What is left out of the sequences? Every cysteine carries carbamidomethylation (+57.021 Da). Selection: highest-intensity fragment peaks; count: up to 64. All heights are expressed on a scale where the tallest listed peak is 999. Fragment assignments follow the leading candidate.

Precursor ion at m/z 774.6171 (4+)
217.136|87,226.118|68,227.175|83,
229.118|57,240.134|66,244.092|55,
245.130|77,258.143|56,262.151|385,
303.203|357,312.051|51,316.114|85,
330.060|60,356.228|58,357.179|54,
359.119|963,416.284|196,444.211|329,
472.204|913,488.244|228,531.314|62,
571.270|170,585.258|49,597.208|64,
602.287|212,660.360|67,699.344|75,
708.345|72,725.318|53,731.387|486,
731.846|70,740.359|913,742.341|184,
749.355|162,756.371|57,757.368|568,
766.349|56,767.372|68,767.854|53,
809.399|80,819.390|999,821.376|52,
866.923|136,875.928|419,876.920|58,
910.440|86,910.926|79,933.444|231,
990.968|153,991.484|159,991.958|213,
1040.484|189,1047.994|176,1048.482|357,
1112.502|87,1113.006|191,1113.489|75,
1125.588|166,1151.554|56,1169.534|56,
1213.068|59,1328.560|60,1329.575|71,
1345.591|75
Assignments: 262.151 = y2; 488.244 = y4; 602.287 = y5; 749.355 = y6; 1040.484 = y9; 1169.534 = y10; 740.359 = y13^2; 819.390 = y15^2; 875.928 = y16^2; 933.444 = y17^2; 990.968 = y18^2; 1047.994 = y19^2; 1112.502 = y20^2; 356.228 = b3; 1345.591 = b12; 585.258 = y5-NH3; 731.846 = y13-NH3^2; 767.372 = y14-NH3^2; 866.923 = y16-H2O^2; 226.118 = b2-NH3; 742.341 = b7-NH3; 1328.560 = b12-NH3; 229.118 = internal LD; 244.092 = internal EN; 357.179 = internal LEN; 359.119 = internal END; 444.211 = internal NSLE; 472.204 = internal LEND; 1113.006 = y20^2 iso1; 1329.575 = b12-NH3 iso1
Putative peptide: [Carbamyl]-KALDSNSLENDDLSAPGREPGHFNPESR
Confidence in the match: firm
Formula: C128H199N41O49; Calculated monoisotopic mass: 3094.4340 Da; Precursor mass error: +1.7 ppm; Explained intensity: 64%; Bond coverage: 14 of 27; Protein match: Leucine-rich repeat flightless-interacting protein 1 (LRRFIP1, Q32MZ4); Protein positions: 762-789; Observed mass: 3094.439 Da

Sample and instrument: Taxonomy: Homo sapiens. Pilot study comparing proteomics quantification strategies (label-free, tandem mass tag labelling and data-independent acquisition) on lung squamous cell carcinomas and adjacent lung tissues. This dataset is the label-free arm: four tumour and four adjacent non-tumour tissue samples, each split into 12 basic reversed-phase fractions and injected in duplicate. Experimental condition: material: lung tissue; clinical group: lung squamous cell carcinoma tumor; method: label-free LC-MS/MS, Q Exactive, basic reversed-phase fractionation; fraction: bRPLC fraction 06. Proteins were digested with trypsin. The fragmentation method was HCD.